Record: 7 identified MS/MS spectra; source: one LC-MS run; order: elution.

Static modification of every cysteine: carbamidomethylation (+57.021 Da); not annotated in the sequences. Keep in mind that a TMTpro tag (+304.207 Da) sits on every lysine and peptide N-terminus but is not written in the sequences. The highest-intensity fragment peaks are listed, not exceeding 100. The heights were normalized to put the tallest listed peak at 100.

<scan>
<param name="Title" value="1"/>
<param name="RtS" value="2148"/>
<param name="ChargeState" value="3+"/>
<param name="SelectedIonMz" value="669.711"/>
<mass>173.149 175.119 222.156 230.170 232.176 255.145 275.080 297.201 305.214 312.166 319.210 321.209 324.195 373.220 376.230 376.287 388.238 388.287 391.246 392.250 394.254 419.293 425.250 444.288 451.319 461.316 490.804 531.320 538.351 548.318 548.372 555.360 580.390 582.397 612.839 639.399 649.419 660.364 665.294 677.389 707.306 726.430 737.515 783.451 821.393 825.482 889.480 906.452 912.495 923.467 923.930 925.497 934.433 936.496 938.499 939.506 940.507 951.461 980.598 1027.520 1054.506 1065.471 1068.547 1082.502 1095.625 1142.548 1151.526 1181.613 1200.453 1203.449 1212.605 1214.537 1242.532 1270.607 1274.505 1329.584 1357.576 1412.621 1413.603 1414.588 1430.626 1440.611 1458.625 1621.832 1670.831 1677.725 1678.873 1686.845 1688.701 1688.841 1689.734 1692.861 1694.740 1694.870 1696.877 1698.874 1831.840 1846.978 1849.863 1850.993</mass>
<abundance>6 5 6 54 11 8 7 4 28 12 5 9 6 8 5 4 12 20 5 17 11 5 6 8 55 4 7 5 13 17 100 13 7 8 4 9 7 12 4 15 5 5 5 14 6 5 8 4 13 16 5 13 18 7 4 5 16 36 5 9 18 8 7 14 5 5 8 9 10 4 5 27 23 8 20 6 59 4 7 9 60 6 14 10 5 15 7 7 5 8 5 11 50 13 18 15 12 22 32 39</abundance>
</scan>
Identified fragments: {"y_1": 451.319, "y_2": 538.351, "y_3": 639.399, "y_4": 726.430, "y_5": 783.451, "y_6": 912.495, "y_7": 1027.520, "y_8": 1142.548, "y_9": 1270.607, "b_1": 737.515, "b_3": 980.598, "b_3²⁺": 490.804, "b_4": 1095.625, "b_4²⁺": 548.318, "b_5²⁺": 612.839, "intact tag": 305.214}
Potential peptides:
- KQDDEGSTSK [0.90]
Chemical formula: C66[13C]21H146N16[15N]6O30
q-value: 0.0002
Protein match: X-ray repair cross-complementing protein 6 (Xrcc6, P23475)
Observed mass: 2006.111 Da
Further peaks fit a co-eluting peptide: RSECNMCNTPK (3+, m/z 669.00): y_2 548.372, y_3 649.419, b_3 677.389, b_5 951.461, b_6 1082.502, b_7 1242.532

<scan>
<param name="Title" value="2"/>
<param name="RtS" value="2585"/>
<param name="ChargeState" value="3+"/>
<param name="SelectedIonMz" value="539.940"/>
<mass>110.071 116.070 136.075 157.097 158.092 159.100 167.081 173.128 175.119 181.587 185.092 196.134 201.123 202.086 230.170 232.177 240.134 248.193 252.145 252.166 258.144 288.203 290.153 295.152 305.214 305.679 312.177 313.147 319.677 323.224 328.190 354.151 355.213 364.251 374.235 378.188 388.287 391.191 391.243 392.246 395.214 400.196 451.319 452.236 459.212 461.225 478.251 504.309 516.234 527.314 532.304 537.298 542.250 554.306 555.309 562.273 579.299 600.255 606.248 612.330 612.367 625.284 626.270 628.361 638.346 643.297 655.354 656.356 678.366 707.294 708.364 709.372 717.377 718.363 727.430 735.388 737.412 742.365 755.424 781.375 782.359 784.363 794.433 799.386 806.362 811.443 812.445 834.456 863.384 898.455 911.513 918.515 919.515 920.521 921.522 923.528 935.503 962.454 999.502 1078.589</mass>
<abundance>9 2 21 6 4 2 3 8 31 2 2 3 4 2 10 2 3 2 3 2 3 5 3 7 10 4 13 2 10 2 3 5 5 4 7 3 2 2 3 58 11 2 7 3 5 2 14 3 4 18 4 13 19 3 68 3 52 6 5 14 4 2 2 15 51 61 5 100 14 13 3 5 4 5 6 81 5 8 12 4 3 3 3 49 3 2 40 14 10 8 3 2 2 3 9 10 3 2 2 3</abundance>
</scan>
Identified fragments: {"y_1": 175.119, "y_2": 312.177, "y_3": 459.212, "y_4": 606.248, "y_5": 707.294, "y_5²⁺": 354.151, "y_6": 806.362, "y_7": 863.384, "y_8": 962.454, "b_1": 392.246, "b_2": 555.309, "b_3": 656.356, "b_4": 755.424, "b_5": 812.445, "b_6": 911.513, "y_1-NH3": 158.092, "y_2-NH3": 295.152, "y_3-CH4SO": 395.214, "y_4-CH4SO": 542.250, "y_5-CH4SO": 643.297, "y_6-CH4SO": 742.365, "y_7-CH4SO": 799.386, "y_8-CH4SO": 898.455, "y_9-CH4SO": 999.502, "b_2-H2O": 537.298, "b_3-H2O": 638.346, "b_4-H2O": 737.412, "b_5-H2O": 794.433, "a_1": 364.251, "a_2": 527.314, "a_3": 628.361, "a_4": 727.430, "int(VG)": 157.097, "int(TV-CO)": 173.128, "int(TV)": 201.123, "int(TVG-H2O)": 240.134, "int(TVG)": 258.144, "imm H": 110.071, "imm Y": 136.075, "intact tag": 305.214}
Potential peptides:
- SYTVGVTM[Oxidation]M[Oxidation]HR [0.99]
Chemical formula: C62[13C]7H113N17[15N]2O21S2
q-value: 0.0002
Protein match: Serpin H1 (Serpinh1, P19324)
Observed mass: 1616.798 Da

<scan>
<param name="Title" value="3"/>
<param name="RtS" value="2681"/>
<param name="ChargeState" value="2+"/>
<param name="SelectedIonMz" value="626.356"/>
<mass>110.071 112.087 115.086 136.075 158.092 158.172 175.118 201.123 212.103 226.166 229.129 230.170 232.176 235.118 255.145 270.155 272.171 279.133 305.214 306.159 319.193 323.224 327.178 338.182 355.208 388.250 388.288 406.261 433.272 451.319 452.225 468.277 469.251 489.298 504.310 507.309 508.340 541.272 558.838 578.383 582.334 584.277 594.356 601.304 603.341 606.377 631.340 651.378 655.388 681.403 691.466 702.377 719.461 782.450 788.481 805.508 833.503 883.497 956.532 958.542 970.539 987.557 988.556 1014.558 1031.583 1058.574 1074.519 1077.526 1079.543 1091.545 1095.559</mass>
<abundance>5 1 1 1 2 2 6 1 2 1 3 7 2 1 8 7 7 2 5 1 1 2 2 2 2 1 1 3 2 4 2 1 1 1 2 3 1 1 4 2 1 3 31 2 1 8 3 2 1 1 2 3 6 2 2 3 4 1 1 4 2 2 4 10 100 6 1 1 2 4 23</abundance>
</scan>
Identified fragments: {"y_1": 175.118, "y_2": 272.171, "b_1": 406.261, "b_2": 507.309, "b_3": 606.377, "b_4": 719.461, "b_5": 833.503, "y_1-NH3": 158.092, "y_2-NH3": 255.145, "y_3-CH4SO": 355.208, "y_4-CH4SO": 469.251, "y_5-CH4SO": 582.334, "y_6-CH4SO": 681.403, "y_7-CH4SO": 782.450, "b_2-H2O": 489.298, "a_3": 578.383, "a_4": 691.466, "a_5": 805.508, "p-CH4SO²⁺": 594.356, "imm R-NH3": 112.087, "intact tag": 305.214}
Potential peptides:
- TTVINM[Oxidation]PR [0.90]
Chemical formula: C47[13C]7H95N13[15N]2O16S
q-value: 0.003
Observed mass: 1250.697 Da

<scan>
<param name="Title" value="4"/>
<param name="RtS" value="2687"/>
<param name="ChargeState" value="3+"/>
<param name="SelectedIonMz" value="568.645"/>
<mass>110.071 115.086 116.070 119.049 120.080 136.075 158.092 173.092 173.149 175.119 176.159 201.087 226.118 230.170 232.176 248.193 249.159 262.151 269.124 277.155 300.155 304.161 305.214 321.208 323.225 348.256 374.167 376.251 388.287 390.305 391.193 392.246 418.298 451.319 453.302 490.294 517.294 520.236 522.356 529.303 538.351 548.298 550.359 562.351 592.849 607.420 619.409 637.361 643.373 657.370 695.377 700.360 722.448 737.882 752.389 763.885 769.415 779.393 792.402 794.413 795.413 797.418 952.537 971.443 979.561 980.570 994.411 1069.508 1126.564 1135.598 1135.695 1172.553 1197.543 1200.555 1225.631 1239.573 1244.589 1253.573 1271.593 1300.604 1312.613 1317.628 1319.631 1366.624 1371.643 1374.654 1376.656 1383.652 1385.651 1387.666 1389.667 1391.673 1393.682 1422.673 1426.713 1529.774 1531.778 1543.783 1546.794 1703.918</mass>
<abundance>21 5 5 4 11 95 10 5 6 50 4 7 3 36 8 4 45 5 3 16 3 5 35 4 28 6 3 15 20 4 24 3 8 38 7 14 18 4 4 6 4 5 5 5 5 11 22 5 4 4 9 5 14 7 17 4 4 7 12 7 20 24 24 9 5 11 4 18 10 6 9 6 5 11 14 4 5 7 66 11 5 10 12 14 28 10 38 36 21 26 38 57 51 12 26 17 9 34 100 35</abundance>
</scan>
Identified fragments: {"y_1": 175.119, "y_2": 304.161, "y_3": 391.193, "y_4": 520.236, "y_5": 952.537, "b_1": 376.251, "b_2": 490.294, "b_3": 637.361, "b_4": 752.389, "b_5²⁺": 592.849, "b_6²⁺": 657.370, "y_1-NH3": 158.092, "y_3-NH3": 374.167, "a_1": 348.256, "p": 1703.918, "imm F": 120.080, "intact tag": 305.214}
Potential peptides:
- ANFDKESER [0.90]
Chemical formula: C61[13C]14H120N16[15N]4O24
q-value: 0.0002
Protein match: Importin subunit beta-1 (Kpnb1, P70168)
Observed mass: 1702.913 Da

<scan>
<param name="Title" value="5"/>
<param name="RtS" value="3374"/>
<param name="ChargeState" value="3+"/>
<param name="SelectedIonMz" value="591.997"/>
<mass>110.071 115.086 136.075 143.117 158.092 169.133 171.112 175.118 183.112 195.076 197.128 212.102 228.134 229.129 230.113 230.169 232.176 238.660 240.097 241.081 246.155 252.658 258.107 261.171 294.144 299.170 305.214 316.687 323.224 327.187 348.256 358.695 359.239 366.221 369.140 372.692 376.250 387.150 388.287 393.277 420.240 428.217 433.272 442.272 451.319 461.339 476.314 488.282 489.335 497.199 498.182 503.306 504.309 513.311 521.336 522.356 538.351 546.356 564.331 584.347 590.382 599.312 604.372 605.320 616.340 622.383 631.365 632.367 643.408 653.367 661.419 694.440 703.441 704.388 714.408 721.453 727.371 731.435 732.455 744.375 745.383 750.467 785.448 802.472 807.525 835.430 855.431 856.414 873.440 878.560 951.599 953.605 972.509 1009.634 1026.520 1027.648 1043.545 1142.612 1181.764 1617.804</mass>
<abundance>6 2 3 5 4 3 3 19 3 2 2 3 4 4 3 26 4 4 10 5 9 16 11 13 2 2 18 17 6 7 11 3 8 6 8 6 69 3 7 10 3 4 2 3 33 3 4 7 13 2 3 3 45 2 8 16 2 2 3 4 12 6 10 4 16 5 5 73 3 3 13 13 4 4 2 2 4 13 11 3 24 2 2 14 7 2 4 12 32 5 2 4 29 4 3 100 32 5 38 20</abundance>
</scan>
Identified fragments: {"y_1": 175.118, "y_2": 246.155, "y_3": 359.239, "y_4": 488.282, "y_5": 616.340, "y_6": 745.383, "y_7": 873.440, "y_8": 972.509, "y_9": 1043.545, "y_10": 1142.612, "b_1": 376.250, "b_2": 504.309, "b_3": 632.367, "b_4": 731.435, "b_5": 802.472, "y_1-NH3": 158.092, "y_2-NH3": 229.129, "y_5-NH3": 599.312, "y_6-H2O": 727.371, "y_7-H2O": 855.431, "y_7-NH3": 856.414, "y_7-H2O²⁺": 428.217, "y_9-NH3": 1026.520, "b_4-NH3": 714.408, "b_5-NH3": 785.448, "a_1": 348.256, "a_2": 476.314, "a_3": 604.372, "a_4": 703.441, "int(VA-CO)": 143.117, "int(VA)": 171.112, "int(QV)": 228.134, "int(QE-CO)": 230.113, "int(QE-H2O)": 240.097, "int(QE)": 258.107, "int(QVA)": 299.170, "int(EQE-H2O)": 369.140, "int(EQE)": 387.150, "intact tag": 305.214}
Potential peptides:
- AQQVAVQEQEIAR [0.99]
Chemical formula: C69[13C]7H129N21[15N]2O25
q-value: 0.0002
Protein match: Flotillin-1 (Flot1, O08917)
Observed mass: 1772.969 Da

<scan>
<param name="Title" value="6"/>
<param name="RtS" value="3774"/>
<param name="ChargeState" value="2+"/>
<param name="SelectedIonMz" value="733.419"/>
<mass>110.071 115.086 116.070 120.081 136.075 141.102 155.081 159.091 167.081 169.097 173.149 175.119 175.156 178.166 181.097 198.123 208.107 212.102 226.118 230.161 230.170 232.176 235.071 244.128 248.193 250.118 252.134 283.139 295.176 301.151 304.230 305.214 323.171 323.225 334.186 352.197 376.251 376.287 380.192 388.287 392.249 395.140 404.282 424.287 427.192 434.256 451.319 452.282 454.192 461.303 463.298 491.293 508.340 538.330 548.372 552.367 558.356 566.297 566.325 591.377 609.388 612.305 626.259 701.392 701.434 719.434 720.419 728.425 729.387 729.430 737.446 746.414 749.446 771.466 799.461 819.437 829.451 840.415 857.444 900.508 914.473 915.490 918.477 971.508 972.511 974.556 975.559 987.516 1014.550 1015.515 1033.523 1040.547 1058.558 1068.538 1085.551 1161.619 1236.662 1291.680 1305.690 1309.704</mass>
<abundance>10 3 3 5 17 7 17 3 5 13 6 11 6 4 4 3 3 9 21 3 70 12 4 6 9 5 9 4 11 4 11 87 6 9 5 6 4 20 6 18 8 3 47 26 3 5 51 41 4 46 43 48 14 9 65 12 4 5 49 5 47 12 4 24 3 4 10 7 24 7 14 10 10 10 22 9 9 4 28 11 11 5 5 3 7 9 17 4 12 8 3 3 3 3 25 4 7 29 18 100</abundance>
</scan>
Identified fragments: {"y_1": 451.319, "y_2": 552.367, "y_3": 609.388, "y_4": 737.446, "y_5": 900.508, "y_6": 1014.550, "b_1": 452.282, "b_2": 566.325, "b_3": 729.387, "b_4": 857.444, "b_5": 914.473, "b_6": 1015.515, "y_3-H2O": 591.377, "y_4-H2O": 719.434, "y_4-NH3": 720.419, "b_4-NH3": 840.415, "a_1": 424.287, "a_2": 538.330, "a_3": 701.392, "a_4": 829.451, "a_6": 987.516, "imm F": 120.081, "imm Y": 136.075, "intact tag": 305.214}
Potential peptides:
- FNYQGTK [0.99]
Chemical formula: C55[13C]14H106N12[15N]4O18
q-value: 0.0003
Protein match: BOS complex subunit NCLN (Ncln, Q8VCM8)
Observed mass: 1464.823 Da

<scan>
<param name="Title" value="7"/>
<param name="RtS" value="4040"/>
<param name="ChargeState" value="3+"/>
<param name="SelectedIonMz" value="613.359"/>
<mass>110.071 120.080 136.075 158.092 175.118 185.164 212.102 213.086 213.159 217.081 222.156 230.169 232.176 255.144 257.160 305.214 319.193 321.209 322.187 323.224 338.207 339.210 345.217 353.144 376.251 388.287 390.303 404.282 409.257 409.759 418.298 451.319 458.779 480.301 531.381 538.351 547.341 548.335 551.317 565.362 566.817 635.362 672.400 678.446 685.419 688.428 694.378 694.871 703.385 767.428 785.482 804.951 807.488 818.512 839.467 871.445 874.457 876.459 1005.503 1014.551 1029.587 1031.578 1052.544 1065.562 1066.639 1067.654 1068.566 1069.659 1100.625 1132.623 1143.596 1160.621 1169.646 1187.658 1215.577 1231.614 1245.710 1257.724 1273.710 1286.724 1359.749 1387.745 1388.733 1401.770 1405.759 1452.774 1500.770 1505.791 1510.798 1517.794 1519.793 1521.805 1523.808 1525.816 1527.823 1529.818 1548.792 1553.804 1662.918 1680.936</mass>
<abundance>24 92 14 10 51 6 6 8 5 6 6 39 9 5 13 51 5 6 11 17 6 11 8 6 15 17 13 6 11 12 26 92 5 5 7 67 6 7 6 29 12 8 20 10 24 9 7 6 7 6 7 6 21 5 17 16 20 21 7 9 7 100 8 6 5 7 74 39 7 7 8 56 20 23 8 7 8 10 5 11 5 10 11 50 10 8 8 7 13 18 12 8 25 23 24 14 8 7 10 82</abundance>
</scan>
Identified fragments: {"y_1": 451.319, "y_2": 565.362, "y_3": 678.446, "y_4": 807.488, "b_1": 418.298, "b_3²⁺": 345.217, "b_5²⁺": 458.779, "b_6": 1031.578, "b_7": 1160.621, "b_8": 1273.710, "b_9": 1387.745, "b_9²⁺": 694.378, "y_2-NH3": 548.335, "y_7-NH3": 1132.623, "y_7-NH3²⁺": 566.817, "b_3-NH3": 672.400, "b_4-NH3": 785.482, "b_6-NH3": 1014.551, "b_7-NH3": 1143.596, "a_1": 390.303, "a_8": 1245.710, "a_9": 1359.749, "intact tag": 305.214}
Potential peptides:
- IRDLNDEINK [0.99]
Chemical formula: C67[13C]14H138N18[15N]4O25
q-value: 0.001
Observed mass: 1837.055 Da

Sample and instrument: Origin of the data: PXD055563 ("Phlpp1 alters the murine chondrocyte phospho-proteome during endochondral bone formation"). Source species: Mus musculus. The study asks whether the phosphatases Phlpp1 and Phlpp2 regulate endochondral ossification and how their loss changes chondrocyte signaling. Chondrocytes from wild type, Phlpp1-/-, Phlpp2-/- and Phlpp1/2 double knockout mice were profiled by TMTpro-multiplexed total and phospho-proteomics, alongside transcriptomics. Sample conditions: material: chondrocytes; extract: total protein (unenriched); fraction: 03. The proteins had been digested by trypsin. Recorded on Orbitrap Fusion Lumos.